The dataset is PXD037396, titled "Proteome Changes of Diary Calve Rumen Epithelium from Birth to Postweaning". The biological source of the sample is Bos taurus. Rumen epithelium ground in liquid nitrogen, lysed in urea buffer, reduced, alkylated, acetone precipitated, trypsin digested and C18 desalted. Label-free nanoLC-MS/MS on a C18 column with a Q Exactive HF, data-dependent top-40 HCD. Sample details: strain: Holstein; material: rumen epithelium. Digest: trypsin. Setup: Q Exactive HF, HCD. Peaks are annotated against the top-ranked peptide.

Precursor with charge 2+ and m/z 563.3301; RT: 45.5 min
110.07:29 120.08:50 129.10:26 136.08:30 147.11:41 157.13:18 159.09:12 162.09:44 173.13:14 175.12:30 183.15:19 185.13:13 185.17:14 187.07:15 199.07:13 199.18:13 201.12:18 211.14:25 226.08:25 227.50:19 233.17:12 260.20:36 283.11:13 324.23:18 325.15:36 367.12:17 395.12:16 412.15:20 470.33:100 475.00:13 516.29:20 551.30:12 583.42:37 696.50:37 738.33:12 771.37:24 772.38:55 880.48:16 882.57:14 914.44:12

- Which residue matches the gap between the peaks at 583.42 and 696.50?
  Observed 113.08, residue mass 113.08, matched to leucine or isoleucine (L/I).

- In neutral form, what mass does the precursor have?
  Result 1124.646 Da; calc: (m/z − 1.00728) × 2.

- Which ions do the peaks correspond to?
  {"147.11": "y1", "260.20": "y2", "470.33": "y4", "583.42": "y5", "696.50": "y6", "882.57": "y8", "129.10": "y1-18", "226.08": "b2-18", "283.11": "b3-18", "412.15": "b4-18", "324.23": "int. LLP"}

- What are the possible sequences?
  ENGELLPILK
ID confidence: almost certain, 99%

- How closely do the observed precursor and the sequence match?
  The expected m/z is 563.3293, making the error +1.4 ppm.

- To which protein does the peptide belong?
  Glutaredoxin-3 (GLRX3, Q58DA7), residues 322 to 331.